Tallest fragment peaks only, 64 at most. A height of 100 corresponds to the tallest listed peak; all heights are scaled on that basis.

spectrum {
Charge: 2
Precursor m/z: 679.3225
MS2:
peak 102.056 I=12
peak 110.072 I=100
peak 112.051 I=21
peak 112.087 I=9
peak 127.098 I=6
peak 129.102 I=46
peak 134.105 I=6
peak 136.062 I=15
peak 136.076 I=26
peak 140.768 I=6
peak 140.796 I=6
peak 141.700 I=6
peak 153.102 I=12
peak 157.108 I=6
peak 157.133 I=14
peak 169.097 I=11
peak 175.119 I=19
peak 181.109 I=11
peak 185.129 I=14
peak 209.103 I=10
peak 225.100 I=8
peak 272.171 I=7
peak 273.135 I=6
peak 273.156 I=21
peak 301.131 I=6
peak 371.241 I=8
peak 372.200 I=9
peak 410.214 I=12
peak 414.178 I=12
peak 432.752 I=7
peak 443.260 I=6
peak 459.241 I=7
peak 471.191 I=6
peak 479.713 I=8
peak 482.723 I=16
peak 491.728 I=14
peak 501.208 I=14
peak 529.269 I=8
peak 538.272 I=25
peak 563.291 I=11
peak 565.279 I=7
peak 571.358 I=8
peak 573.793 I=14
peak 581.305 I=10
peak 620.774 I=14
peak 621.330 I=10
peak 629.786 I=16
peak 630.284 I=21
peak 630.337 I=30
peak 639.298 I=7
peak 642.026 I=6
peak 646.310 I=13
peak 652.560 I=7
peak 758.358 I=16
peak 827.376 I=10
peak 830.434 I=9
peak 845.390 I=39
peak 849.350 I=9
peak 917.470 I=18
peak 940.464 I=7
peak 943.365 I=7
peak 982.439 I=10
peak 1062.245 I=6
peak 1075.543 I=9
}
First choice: LAGTSGSDKGLS[Phospho]GK
Confidence: 95%
Mods: phosphorylation on S12
Chemical formula: C52H93N16O24P
Calculated mass: 1356.6286 Da
Bonds covered: 1 of 13
Protein: Thymocyte nuclear protein 1 (THYN1, Q9P016)
Protein's organism: Homo sapiens
Precursor neutral mass: 1356.630 Da
Order taken from the database: L1-A2, G3-K14
Annotated peaks:
mz,ion
185.129,b2
129.102,y1-H2O
273.156,y3-H3PO4
443.260,y5-H3PO4
571.358,y6-H3PO4
830.434,y9-H3PO4
917.470,y10-H3PO4
459.241,y10-H3PO4 2+
1075.543,y12-H3PO4
538.272,y12-H3PO4 2+
573.793,y13-H3PO4 2+
157.133,a2
630.337,prec-H3PO4 2+

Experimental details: The biological material was derived from Homo sapiens. The sample: material: cultured cells (cell line). Mass spectrometer used: Q Exactive HF.